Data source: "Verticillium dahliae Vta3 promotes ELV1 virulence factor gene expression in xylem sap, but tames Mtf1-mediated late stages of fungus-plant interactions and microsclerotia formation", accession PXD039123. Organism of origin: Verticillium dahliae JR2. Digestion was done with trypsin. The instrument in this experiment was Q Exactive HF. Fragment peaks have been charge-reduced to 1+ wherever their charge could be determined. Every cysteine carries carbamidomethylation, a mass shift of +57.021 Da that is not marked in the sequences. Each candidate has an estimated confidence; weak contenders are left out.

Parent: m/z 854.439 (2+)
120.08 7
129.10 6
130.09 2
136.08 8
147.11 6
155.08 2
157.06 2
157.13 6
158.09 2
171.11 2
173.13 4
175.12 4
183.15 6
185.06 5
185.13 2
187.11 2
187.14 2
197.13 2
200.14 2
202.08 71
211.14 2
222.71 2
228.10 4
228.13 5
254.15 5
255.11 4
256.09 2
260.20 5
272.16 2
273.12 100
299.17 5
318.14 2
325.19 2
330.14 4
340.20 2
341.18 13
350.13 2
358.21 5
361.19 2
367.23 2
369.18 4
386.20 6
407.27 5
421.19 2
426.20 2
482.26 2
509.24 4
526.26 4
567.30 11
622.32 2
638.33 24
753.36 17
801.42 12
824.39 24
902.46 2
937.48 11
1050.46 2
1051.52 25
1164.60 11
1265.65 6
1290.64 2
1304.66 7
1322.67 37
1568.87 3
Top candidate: SNAIGTLNLADACFLK
How sure: very high, 99%
Mods: only the fixed ones
Formula: C74H122N20O24S
Theoretical neutral mass: 1706.8662 Da
Share of listed intensity explained: 82%
Bond coverage: 14 of 15
Source protein: RmlD-like substrate binding domain-containing protein (BJF96_g747, A0A2J8CJV0)
Taxon: Verticillium dahliae
Neutral mass: 1706.863 Da
Order not fixed by the main ion series: S1-N2
Assignments: y1+ +K at 147.11; y2+ +L at 260.20; y3+ +F at 407.27; y4+ +C at 567.30; y5+ +A at 638.33; y6+ +D at 753.36; y7+ +A at 824.39; y8+ +L at 937.48; y9+ +N at 1051.52; y9++ at 526.26; y10+ +L at 1164.60; y11+ +T at 1265.65; y12+ +G at 1322.67; b2+ +SN at 202.08; b3+ +A at 273.12; b4+ +I at 386.20; y1-H2O+ at 129.10; y1-NH3+ at 130.09; y12-H2O+ at 1304.66; b2-NH3+ at 185.06; b3-H2O+ at 255.11; b3-NH3+ at 256.09; b4-NH3+ at 369.18; b5-NH3+ at 426.20; a4+ at 358.21; int. AI-CO at 157.13; int. IG at 171.11; int. AI at 185.13; int. LN-CO at 200.14; int. LN at 228.13; int. IGT-H2O at 254.15; int. IGT at 272.16; int. NAI at 299.17; int. CFL at 421.19; F immonium at 120.08